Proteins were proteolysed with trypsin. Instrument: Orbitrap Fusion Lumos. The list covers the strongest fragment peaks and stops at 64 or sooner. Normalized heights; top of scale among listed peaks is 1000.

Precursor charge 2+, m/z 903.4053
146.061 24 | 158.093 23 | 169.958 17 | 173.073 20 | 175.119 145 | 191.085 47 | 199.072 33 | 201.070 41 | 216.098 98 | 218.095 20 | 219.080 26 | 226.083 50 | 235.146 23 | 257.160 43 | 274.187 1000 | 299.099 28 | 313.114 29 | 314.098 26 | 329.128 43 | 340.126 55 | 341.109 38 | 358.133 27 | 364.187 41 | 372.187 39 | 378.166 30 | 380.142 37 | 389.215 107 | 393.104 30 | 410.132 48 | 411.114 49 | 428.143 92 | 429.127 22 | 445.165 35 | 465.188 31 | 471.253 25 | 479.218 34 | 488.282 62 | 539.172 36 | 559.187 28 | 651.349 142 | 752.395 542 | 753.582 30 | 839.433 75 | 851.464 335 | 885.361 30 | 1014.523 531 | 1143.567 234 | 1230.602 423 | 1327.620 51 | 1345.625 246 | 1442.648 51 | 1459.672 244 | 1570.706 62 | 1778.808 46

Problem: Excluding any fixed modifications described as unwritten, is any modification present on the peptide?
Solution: Negative.

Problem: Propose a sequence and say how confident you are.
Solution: MSQNDSEYVTYVDVR - very high, 99%

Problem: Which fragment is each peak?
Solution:
ion	m/z
y1+	175.12
y2+	274.19
y3+	389.22
y4+	488.28
y5+	651.35
y6+	752.40
y7+	851.46
y8+	1014.52
y9+	1143.57
y10+	1230.60
y11+	1345.63
y12+	1459.67
b2+	219.08
y1-NH3+	158.09
y2-NH3+	257.16
y3-NH3+	372.19
y4-NH3+	471.25
y11-H2O+	1327.62
y12-NH3+	1442.65
y13-NH3+	1570.71
b2-H2O+	201.07
b3-H2O+	329.13
b5-NH3+	559.19
a2+	191.09
SQ internal	216.10
QND internal	358.13
YVT internal	364.19
YVD internal	378.17
SEY internal	380.14
SQND internal	445.17

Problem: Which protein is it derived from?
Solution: Uncharacterized protein (g.23088, A0A1B6FCN3, Cuerna arida), residues 108 to 122; it is shared, with other genes numbering 1.

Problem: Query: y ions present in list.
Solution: y1, y2, y3, y4, y5, y6, y7, y8, y9, y10, y11 and y12.

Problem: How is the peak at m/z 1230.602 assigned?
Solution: At m/z 1230.602 the ion is y10+, which denotes the last 10 residues (SEYVTYVDVR), charge 1+.

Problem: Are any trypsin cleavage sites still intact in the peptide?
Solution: No.